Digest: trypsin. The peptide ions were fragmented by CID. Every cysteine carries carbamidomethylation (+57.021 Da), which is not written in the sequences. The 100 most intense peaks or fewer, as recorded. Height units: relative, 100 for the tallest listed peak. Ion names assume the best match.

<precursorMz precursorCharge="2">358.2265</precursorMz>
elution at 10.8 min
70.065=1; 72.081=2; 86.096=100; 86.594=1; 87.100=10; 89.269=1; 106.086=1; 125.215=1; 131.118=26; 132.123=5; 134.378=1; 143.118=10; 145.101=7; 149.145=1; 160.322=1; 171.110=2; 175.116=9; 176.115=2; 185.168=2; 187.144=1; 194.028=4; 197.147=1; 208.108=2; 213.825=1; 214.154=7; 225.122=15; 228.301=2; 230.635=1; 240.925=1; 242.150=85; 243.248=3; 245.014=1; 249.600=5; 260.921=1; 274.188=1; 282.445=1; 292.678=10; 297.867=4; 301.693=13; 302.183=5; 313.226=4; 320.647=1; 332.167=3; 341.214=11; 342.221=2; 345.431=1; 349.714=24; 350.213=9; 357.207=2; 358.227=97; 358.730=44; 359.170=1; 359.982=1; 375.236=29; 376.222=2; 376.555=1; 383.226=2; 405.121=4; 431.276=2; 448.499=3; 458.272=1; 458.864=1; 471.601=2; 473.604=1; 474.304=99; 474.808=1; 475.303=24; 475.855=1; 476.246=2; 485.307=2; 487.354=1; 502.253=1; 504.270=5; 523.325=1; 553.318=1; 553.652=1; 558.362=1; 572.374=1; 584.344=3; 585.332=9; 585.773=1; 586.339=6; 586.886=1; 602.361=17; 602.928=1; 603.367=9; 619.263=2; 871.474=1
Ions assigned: 86.096 (immonium L/I), 474.304 (y4), 358.227 (prec^2+), 242.150 (b3), 358.730 (prec^2+ isotope), 375.236 (y3), 475.303 (y4 isotope), 349.714 (prec-17^2+), 602.361 (y6), 341.214 (b4), 292.678 (y6-18^2+), 87.100 (immonium L/I isotope), 143.118 (a2), 603.367 (y6 isotope), 175.116 (y1), 585.332 (y6-17), 350.213 (prec-17^2+ isotope), 214.154 (a3), 586.339 (y6-17 isotope), 313.226 (a4), 584.344 (y6-18), 72.081 (immonium V), 171.110 (b2), 274.188 (y2), 523.325 (b6-18)
First choice: LGAVTVR (prob. 99%)
PTMs: none
Chemical formula: C31H58N10O9
Calculated mass: 714.4388 Da
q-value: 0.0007
Precursor neutral mass: 714.438 Da
Order taken from the database: none